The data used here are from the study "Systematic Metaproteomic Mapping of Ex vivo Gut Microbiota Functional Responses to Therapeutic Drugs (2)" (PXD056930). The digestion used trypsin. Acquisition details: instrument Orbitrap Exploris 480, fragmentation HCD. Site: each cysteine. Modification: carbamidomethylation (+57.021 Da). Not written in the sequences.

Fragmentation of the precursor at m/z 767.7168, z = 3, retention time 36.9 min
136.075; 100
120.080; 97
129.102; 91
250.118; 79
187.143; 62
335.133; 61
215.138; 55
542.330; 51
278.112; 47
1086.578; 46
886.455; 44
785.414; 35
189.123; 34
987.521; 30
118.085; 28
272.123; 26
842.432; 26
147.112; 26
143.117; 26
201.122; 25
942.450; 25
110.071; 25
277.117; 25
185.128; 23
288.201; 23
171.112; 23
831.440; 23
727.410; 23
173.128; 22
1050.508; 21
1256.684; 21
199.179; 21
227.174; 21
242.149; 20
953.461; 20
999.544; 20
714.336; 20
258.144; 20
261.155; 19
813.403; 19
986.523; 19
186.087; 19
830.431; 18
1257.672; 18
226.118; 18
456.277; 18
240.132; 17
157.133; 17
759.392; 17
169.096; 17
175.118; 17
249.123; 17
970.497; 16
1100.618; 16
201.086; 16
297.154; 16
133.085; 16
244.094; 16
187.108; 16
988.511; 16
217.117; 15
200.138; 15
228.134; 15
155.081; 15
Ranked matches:
1. TLAEGQNVEFEIQDGQKGPAAV (90%)
Monoisotopic mass: 2300.1285 Da | Mass error: +0.1 ppm | Intensity explained: 33% | Bonds covered: 10 of 21 | Precursor neutral mass: 2300.129 Da | Specificity: one end was not made by the enzyme
Peak labels:
136.075; 100 [?]
120.080; 97 [F immonium]
129.102; 91 [?]
250.118; 79 [?]
187.143; 62 [a2+]
335.133; 61 [?]
215.138; 55 [b2+]
542.330; 51 [y6+]
278.112; 47 [?]
1086.578; 46 [?]
886.455; 44 [?]
785.414; 35 [a8+]
189.123; 34 [y2+]
987.521; 30 [?]
118.085; 28 [y1+]
272.123; 26 [?]
842.432; 26 [y9+]
147.112; 26 [?]
143.117; 26 [?]
201.122; 25 [?]
942.450; 25 [b9+]
110.071; 25 [?]
277.117; 25 [?]
185.128; 23 [?]
288.201; 23 [?]
171.112; 23 [y2-H2O+]
831.440; 23 [?]
727.410; 23 [y8+]
173.128; 22 [?]
1050.508; 21 [?]
1256.684; 21 [?]
199.179; 21 [?]
227.174; 21 [?]
242.149; 20 [y3-H2O+]
953.461; 20 [y10-NH3+]
999.544; 20 [?]
714.336; 20 [b7+]
258.144; 20 [?]
261.155; 19 [?]
813.403; 19 [b8+]
986.523; 19 [?]
186.087; 19 [?]
830.431; 18 [?]
1257.672; 18 [?]
226.118; 18 [GPA internal]
456.277; 18 [?]
240.132; 17 [PAA internal]
157.133; 17 [?]
759.392; 17 [?]
169.096; 17 [?]
175.118; 17 [?]
249.123; 17 [?]
970.497; 16 [y10+]
1100.618; 16 [?]
201.086; 16 [?]
297.154; 16 [GPAA internal]
133.085; 16 [?]
244.094; 16 [?]
187.108; 16 [?]
988.511; 16 [?]
217.117; 15 [?]
200.138; 15 [?]
228.134; 15 [?]
155.081; 15 [?]